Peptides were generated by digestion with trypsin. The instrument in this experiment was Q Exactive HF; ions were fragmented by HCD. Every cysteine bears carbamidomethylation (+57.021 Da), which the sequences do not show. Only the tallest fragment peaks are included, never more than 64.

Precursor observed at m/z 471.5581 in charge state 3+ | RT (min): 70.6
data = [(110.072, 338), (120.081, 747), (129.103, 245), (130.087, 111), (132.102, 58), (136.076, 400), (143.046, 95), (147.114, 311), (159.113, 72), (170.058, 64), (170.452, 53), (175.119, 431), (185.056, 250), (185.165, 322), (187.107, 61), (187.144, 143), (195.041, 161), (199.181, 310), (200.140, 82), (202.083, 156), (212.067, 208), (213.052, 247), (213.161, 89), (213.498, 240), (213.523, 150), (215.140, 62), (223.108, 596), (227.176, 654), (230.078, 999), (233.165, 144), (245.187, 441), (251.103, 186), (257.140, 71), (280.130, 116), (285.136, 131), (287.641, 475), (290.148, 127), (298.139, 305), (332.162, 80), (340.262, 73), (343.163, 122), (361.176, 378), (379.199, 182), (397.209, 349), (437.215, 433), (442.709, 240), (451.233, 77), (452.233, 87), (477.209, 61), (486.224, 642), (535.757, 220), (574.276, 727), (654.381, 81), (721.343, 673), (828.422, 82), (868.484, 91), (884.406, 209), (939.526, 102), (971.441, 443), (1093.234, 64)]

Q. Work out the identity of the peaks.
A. {"b2": 230.078, "imm. F": 120.081, "y4": 574.276, "y5": 721.343, "y7^2": 486.224, "internal-SY-CO": 223.108, "y4^2": 287.641, "y7": 971.441, "y3": 437.215, "y1": 175.119, "imm. Y": 136.076, "y5^2": 361.176, "imm. H": 110.072, "internal-LV-CO": 185.165, "b2-NH3": 213.052, "y6^2": 442.709, "y8^2": 535.757, "y6": 884.406, "b2-H2O": 212.067, "internal-SY": 251.103, "a2": 202.083, "internal-FH": 285.136, "y2": 290.148, "b3": 343.163, "internal-LV": 213.161, "internal-VS-CO": 159.113, "internal-FH-CO": 257.140, "internal-VS": 187.107}

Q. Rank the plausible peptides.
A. DNLVSYFHFDR (0.99)

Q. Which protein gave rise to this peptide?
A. Sulfotransferase (sult1st6, Q6DHH8), residues 147 to 157.

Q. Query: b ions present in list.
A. b2 and b3.

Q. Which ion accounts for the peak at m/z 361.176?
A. That's y5^2 at m/z 361.176, in other words the last 5 residues (FHFDR), charge 2+.